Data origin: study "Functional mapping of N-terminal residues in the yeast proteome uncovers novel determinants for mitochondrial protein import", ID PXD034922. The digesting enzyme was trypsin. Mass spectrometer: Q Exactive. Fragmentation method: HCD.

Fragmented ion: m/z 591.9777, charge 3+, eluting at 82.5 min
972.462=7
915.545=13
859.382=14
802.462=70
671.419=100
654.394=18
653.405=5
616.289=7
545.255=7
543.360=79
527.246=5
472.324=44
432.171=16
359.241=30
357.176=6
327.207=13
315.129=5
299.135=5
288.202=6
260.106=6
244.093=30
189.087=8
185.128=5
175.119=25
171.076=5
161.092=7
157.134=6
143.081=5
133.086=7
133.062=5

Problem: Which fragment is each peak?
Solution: 175.119 is y1+ +R | 288.202 is y2+ +I | 359.241 is y3+ +A | 472.324 is y4+ +I | 543.360 is y5+ +A | 671.419 is y6+ +Q | 802.462 is y7+ +M | 915.545 is y8+ +L | 189.087 is b2+ +ST | 432.171 is b4+ +QD | 545.255 is b5+ +L | 616.289 is b6+ +A | 859.382 is b8+ +DQ | 972.462 is b9+ +L | 654.394 is y6-NH3+ | 171.076 is b2-H2O+ | 299.135 is b3-H2O+ | 527.246 is b5-H2O+ | 161.092 is a2+ | 157.134 is internal LA-CO | 185.128 is internal LA | 244.093 is internal QD | 260.106 is internal MQ | 315.129 is internal ADQ | 357.176 is internal QDL

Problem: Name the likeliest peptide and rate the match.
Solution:
1. STQDLADQLMQAIAIR, 99%

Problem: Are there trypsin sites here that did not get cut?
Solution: No missed cleavages.

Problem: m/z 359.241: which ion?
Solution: Identity of m/z 359.241: y3+ - the last 3 residues (AIR), charge 1+.

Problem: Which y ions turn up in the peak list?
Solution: y1, y2, y3, y4, y5, y6, y7 and y8.

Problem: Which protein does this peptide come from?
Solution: General negative regulator of transcription subunit 1 (CDC39, P25655), residues 1209 to 1224.